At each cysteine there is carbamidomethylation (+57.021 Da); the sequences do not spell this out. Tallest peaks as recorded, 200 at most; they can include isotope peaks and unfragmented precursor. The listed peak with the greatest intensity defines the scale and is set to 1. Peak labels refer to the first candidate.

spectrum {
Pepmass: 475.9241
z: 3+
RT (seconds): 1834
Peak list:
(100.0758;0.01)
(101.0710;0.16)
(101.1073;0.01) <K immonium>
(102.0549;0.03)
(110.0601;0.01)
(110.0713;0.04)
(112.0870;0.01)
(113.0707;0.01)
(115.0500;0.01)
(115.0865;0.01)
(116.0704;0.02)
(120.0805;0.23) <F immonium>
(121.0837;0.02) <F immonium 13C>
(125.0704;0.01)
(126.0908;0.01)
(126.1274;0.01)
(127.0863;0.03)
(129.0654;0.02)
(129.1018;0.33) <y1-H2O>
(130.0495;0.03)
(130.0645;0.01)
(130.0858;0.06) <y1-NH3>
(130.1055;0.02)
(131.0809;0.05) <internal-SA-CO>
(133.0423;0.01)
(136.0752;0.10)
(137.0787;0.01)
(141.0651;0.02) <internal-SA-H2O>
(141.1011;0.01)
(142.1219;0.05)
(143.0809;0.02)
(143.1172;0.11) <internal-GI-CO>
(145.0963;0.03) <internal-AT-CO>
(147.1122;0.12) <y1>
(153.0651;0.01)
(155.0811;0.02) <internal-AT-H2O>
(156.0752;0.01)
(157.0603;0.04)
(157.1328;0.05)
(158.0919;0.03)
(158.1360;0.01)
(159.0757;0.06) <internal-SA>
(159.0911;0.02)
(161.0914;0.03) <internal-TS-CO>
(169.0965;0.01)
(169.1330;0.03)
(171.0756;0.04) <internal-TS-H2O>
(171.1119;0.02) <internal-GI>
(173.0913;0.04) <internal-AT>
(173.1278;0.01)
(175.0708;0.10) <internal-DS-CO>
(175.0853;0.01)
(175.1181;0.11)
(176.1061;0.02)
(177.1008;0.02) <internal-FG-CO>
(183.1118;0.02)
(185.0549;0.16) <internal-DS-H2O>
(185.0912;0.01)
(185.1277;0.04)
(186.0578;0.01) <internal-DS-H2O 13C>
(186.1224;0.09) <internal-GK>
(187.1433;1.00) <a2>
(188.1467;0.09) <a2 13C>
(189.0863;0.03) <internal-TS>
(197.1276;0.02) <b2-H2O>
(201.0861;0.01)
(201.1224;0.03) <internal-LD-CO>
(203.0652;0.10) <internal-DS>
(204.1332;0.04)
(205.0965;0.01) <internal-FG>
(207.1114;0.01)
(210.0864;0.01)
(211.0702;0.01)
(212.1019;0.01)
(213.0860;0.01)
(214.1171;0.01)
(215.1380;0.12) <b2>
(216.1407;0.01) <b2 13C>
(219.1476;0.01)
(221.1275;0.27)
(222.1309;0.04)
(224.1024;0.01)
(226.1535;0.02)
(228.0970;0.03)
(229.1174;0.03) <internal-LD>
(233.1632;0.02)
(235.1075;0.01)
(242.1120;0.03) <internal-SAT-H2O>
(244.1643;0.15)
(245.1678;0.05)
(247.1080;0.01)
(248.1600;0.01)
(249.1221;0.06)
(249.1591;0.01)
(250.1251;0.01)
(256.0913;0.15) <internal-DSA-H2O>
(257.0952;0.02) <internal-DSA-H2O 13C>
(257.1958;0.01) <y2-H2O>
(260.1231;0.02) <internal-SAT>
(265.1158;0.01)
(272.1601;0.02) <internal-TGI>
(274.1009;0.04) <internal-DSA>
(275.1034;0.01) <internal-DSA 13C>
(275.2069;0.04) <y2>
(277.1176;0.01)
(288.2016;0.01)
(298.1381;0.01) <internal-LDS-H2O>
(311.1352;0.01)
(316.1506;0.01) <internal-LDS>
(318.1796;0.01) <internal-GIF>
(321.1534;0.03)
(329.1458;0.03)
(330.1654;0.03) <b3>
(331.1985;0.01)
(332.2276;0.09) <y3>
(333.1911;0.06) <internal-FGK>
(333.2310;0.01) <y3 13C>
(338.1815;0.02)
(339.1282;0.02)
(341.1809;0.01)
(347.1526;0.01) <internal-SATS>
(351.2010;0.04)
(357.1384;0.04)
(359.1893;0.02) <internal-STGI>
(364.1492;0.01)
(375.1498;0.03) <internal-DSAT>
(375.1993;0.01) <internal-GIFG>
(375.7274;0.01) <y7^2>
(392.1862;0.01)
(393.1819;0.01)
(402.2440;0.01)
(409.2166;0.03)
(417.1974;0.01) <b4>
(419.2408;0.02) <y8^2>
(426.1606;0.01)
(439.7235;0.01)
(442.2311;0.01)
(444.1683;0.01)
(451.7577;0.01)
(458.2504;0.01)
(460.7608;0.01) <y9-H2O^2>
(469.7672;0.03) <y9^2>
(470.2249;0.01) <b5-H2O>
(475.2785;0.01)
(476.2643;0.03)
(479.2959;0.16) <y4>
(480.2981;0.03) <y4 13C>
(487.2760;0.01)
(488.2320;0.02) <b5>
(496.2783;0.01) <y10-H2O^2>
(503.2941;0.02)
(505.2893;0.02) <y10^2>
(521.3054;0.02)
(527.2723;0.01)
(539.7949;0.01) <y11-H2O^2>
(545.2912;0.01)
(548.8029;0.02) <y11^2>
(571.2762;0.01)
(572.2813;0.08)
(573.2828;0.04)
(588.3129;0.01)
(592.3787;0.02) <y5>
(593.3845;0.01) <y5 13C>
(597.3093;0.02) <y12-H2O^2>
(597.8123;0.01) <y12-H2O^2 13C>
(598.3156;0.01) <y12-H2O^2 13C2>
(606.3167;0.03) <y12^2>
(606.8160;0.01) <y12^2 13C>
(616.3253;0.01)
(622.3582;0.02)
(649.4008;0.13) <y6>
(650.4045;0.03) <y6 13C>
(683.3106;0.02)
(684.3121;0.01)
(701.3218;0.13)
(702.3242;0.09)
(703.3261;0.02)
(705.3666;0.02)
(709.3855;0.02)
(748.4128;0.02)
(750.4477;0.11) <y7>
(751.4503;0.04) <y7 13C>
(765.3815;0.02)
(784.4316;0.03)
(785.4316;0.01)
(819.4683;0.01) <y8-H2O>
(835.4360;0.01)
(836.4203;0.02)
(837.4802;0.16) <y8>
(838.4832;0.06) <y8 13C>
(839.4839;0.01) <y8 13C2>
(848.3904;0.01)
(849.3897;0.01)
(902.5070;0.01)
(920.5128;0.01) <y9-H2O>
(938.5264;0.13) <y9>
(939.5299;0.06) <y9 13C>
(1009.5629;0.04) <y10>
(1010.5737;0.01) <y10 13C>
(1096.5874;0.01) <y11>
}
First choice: TLDSATSTGIFGKK
Estimated confidence: near certain
PTMs: none
Calculated mass: 1424.7511 Da
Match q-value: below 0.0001
From protein: Uncharacterized protein (PHATR_46917, B5Y470)
Probable second peptide in the scan: TFEYAYR (2+, m/z 475.22): y1 (175.1181); b2 (249.1221); y2 (338.1815); y3 (409.2166); y4 (572.2813); y5 (701.3218); y6 (848.3904)

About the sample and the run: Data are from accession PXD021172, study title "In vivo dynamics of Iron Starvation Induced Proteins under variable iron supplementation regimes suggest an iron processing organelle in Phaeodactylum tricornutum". organism=Phaeodactylum tricornutum. Conditions of this sample: material: cells. Digestion enzyme: trypsin. Spectrometer: Q Exactive Plus.